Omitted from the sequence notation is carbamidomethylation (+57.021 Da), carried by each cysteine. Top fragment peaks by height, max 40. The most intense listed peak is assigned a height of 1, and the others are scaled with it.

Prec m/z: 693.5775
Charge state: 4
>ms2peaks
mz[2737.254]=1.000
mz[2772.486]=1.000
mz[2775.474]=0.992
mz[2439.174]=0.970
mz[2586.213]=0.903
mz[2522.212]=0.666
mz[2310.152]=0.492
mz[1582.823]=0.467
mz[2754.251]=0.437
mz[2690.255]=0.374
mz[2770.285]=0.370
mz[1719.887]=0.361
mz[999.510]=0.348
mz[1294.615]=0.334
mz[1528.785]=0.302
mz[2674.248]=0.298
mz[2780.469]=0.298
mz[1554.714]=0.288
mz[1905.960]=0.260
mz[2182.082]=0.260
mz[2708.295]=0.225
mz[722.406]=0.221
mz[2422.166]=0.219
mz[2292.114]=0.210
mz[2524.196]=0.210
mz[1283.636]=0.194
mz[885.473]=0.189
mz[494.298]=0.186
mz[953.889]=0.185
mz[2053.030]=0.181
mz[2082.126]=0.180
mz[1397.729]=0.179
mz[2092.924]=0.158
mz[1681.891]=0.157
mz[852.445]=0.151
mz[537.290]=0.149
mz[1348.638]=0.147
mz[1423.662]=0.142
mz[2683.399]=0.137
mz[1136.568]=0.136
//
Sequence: GQM[Oxidation]EEQFWHSVLFHNYLDYLAK
How sure: very high
Theoretical neutral mass: 2770.2850 Da; Intensity explained: 44%; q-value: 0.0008; From protein: WD repeat and HMG-box DNA-binding protein 1 (Wdhd1, P59328); Organism: Mus musculus; Precursor neutral mass: 2770.281 Da
Peak identities: {"y4": 494.298, "y6": 722.406, "y7": 885.473, "y8": 999.510, "y9": 1136.568, "y10": 1283.636, "y21-H2O 2+": 1348.638, "y13": 1582.823, "y14": 1719.887, "y15": 1905.960, "y16": 2053.030, "y18-H2O": 2292.114, "y18": 2310.152, "y19-NH3": 2422.166, "y19": 2439.174, "y20-CH4SO": 2522.212, "y20": 2586.213}

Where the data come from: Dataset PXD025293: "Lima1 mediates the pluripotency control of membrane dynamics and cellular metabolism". The sample derives from Mus musculus. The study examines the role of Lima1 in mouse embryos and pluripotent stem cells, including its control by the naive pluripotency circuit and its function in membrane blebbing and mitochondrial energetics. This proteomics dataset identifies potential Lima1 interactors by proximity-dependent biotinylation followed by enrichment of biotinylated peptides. Proximity-biotinylated lysates (1 mg) digested with LysC/trypsin; biotinylated peptides enriched with anti-biotin antibody beads; C18 Stage tips; nanoElute C18 90 min gradient; timsTOF Pro positive mode PASEF. Sample details: treatment: proximity-dependent biotinylation of Lima1 interactors; extract: anti-biotin antibody enrichment of biotinylated peptides. The digestion used trypsin. Measurements were performed with timsTOF Pro as the instrument. The software merged each recognised isotope cluster into one peak at charge 1.